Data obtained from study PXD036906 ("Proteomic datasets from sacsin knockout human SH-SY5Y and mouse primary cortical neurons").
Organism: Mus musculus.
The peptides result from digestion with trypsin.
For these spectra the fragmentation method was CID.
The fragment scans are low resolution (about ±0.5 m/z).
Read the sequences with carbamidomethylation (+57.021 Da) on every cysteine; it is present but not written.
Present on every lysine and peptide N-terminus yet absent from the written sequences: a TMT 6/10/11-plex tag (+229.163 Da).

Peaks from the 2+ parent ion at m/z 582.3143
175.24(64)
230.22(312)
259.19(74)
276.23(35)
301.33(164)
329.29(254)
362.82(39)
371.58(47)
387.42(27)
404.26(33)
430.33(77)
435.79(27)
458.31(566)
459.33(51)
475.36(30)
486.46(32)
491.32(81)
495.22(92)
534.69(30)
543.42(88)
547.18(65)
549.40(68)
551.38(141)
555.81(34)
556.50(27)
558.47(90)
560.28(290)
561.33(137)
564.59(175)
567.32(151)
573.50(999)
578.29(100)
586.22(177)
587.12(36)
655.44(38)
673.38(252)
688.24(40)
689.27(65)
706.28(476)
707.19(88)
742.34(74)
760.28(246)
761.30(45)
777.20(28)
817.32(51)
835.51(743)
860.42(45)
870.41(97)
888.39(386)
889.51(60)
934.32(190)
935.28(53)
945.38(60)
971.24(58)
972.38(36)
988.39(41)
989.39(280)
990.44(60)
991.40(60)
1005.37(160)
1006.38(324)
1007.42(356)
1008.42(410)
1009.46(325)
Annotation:
175.24	y1
276.23	y2
404.26	y3
491.32	y4
578.29	y5
706.28	y6
835.51	y7
329.29	b1
458.31	b2
586.22	b3
673.38	b4
760.28	b5
888.39	b6
989.39	b7
259.19	y2-NH3
560.28	y5-H2O
688.24	y6-H2O
689.27	y6-NH3
817.32	y7-H2O
655.44	b4-H2O
742.34	b5-H2O
870.41	b6-H2O
301.33	a1
430.33	a2
558.47	a3
860.42	a6
573.50	prec-H2O^2
459.33	b2+i
561.33	y5-H2O+i
587.12	b3+i
707.19	y6+i
761.30	b5+i
889.51	b6+i
990.44	b7+i
Assignment: VEQSSQTR
Assignment confidence: 99%
Molecular formula: C44[13C]4H83N14[15N]O18
Calculated mass: 1162.6145 Da
Precursor error: -0.4 ppm
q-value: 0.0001
From protein: OTU domain-containing protein 4 (Otud4, B2RRE7)
Residues: 931-938
Organism: Mus musculus
Residues the ladder does not order: none